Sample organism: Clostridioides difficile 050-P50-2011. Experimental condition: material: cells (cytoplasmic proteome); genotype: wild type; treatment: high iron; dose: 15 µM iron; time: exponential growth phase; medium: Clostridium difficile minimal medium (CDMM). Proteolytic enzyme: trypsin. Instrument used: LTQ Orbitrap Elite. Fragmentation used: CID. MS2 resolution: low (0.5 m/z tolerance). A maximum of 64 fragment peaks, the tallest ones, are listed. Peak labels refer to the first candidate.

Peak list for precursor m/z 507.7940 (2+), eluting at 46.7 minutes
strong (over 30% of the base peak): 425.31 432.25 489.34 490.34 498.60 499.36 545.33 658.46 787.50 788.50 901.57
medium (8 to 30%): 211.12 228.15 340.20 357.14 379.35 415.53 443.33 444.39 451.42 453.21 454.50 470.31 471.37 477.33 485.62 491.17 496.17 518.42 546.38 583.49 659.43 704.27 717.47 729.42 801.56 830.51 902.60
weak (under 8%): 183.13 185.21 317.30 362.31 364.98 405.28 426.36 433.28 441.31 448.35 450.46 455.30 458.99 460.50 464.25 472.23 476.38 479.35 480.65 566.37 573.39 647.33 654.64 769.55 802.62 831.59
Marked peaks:
- 317.30: y3
- 432.25: y4
- 545.33: y5
- 658.46: y6
- 787.50: y7
- 901.57: y8
- 451.42: y8 2+
- 228.15: b2
- 357.14: b3
- 470.31: b4
- 583.49: b5
- 211.12: b2-NH3
- 340.20: b3-NH3
- 453.21: b4-NH3
- 566.37: b5-NH3
- 498.60: precursor-H2O 2+
- 433.28: y4 iso1
- 471.37: b4 iso1
- 546.38: y5 iso1
- 659.43: y6 iso1
- 788.50: y7 iso1
- 902.60: y8 iso1
Suggested sequence: INELIDVAK - near certain
Mass error: -2.2 ppm; Neutral mass: 1013.573 Da; Order not shown by the fragments: V7-K9